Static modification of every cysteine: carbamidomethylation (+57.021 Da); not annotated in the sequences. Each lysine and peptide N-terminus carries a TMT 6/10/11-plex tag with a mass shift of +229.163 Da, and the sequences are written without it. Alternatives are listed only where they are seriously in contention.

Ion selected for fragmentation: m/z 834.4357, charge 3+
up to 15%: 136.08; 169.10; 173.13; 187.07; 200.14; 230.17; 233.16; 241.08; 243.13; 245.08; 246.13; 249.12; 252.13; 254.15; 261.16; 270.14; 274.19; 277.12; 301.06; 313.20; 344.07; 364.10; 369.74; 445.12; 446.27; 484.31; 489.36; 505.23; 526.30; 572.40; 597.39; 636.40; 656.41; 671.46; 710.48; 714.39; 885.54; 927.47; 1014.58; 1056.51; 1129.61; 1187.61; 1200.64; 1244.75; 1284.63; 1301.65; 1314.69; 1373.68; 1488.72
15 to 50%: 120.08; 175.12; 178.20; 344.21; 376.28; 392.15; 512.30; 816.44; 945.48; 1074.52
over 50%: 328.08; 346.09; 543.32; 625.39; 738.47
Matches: {"NPAIIFEDANLEECIPATVR": 0.99}
Modifications: only the fixed ones
Theoretical neutral mass: 2500.2835 Da
Share of listed intensity explained: 69%
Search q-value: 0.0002
From protein: 2-aminomuconic semialdehyde dehydrogenase (Aldh8a1, Q8BH00)
Position in protein: 258-277
Taxon: Mus musculus
Observed mass: 2500.285 Da
Fragment assignments:
imm(F): 120.08
internal-PA: 169.10
y1: 175.12
internal-DA: 187.07
tag ion: 230.17
internal-IF-CO: 233.16
internal-LE: 243.13
internal-ED: 245.08
internal-FE-CO: 249.12
internal-PAT-H2O: 252.13
internal-IF: 261.16
internal-PAT: 270.14
y2: 274.19
internal-FE: 277.12
b1: 344.21
internal-FED: 392.15
y4: 446.27
a3: 484.31
internal-IFED: 505.23
b3: 512.30
y5-NH3: 526.30
y5: 543.32
a4: 597.39
b4: 625.39
y6: 656.41
a5: 710.48
b5: 738.47
y7: 816.44
b6: 885.54
y8-H2O: 927.47
y8: 945.48
b7: 1014.58
y9-H2O: 1056.51
y9: 1074.52
b8: 1129.61
y10: 1187.61
b9: 1200.64
y11-NH3: 1284.63
y11: 1301.65
b10: 1314.69

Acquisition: In terms of species, the sample is from Mus musculus. Recorded for this sample: run type: fraction series; material: liver; genotype: Hlcs floxed; time: 24 h fasted; tmt mix: eGFP-injected control and iCre-injected Hlcs liver knockout; fraction: 13. The digesting enzyme was trypsin. Spectra were acquired by HCD fragmentation; the instrument was Orbitrap Fusion Lumos.